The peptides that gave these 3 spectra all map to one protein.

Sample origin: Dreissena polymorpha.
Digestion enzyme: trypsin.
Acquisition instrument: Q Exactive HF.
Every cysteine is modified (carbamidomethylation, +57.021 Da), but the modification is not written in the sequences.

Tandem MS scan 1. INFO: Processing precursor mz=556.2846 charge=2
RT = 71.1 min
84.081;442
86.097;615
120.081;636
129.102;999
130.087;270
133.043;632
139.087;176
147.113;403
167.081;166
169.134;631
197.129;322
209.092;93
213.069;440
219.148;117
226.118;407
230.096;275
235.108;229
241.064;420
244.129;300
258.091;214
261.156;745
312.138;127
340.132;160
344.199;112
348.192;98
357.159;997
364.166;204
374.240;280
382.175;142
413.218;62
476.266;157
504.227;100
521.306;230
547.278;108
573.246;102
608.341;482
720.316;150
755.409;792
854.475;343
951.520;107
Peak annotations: y1 +K at 147.113, y2 +N at 261.156, y3 +L at 374.240, y4 +F at 521.306, y5 +S at 608.341, y6 +F at 755.409, y7 +V at 854.475, y8 +P at 951.520, y8(2+) at 476.266, b2 +CP at 258.091, b3 +V at 357.159, b4 +F at 504.227, y1-18 at 129.102, y1-17 at 130.087, y2-17 at 244.129, b5-18 at 573.246, b6-18 at 720.316, a1 at 133.043, a2 at 230.096, precursor-18(2+) at 547.278, int(PV-28) at 169.134, int(PV) at 197.129, int(FS) at 235.108, int(PVF) at 344.199, int(SFL) at 348.192, int(FSF-18) at 364.166, int(FSF) at 382.175, imm(K-17) at 84.081, imm(L/I) at 86.097, imm(F) at 120.081
Best hit: CPVFSFLNK
Confidence: near certain, 99%

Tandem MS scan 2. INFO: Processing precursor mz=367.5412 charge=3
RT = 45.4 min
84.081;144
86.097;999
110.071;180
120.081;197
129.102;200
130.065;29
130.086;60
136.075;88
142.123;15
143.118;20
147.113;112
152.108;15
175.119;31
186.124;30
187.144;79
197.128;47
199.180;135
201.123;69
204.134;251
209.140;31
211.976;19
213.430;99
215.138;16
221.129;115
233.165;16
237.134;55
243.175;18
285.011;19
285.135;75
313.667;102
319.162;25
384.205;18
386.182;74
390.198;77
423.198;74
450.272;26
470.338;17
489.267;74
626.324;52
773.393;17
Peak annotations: y1 +K at 147.113, y2 +G at 204.134, y3 +D at 319.162, y4 +A at 390.198, y5 +V at 489.267, y6 +H at 626.324, y6(2+) at 313.667, y7 +F at 773.393, y1-18 at 129.102, y1-17 at 130.086, y2-18 at 186.124, a2 at 199.180, int(LT-28) at 187.144, int(LT-18) at 197.128, int(HV-28) at 209.140, int(LT) at 215.138, int(HV) at 237.134, int(FH) at 285.135, int(FHV) at 384.205, int(TFH) at 386.182, int(HVAD) at 423.198, imm(K-17) at 84.081, imm(L/I) at 86.097, imm(H) at 110.071, imm(F) at 120.081
Best hit: ILTFHVADGK
Confidence: very likely, 95%

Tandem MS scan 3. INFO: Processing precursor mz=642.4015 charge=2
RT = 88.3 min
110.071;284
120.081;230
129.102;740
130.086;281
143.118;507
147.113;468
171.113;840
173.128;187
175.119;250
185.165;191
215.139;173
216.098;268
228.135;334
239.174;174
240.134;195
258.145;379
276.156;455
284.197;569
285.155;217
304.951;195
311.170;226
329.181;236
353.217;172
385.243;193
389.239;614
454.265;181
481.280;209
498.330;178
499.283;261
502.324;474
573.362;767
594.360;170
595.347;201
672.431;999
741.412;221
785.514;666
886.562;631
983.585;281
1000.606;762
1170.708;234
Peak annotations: y1 +K at 147.113, y2 +E at 276.156, y3 +L at 389.239, y4 +L at 502.324, y5 +A at 573.362, y6 +V at 672.431, y7 +L at 785.514, y8 +T at 886.562, y9 +N at 1000.606, y11 +GL at 1170.708, b2 +LG at 171.113, b3 +L at 284.197, b5 +NT at 499.283, y1-18 at 129.102, y1-17 at 130.086, y2-18 at 258.145, y9-17 at 983.585, b5-18 at 481.280, b6-18 at 594.360, b6-17 at 595.347, a2 at 143.118, int(TL) at 215.139, int(NT) at 216.098, int(LN) at 228.135, int(GLN) at 285.155, int(LNT-18) at 311.170, int(LNT) at 329.181, int(TLVA) at 385.243
Best hit: LGLNTLVALLEK
Confidence: near certain, 99%

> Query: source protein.
FAS1 domain-containing protein (DPMN_120420, A0A9D4GN94).

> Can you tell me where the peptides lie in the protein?
LGLNTLVALLEK (54-65), ILTFHVADGK (109-118), CPVFSFLNK (189-197).

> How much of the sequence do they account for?
The peptides cover 31 of the 345 residues, i.e. 9%.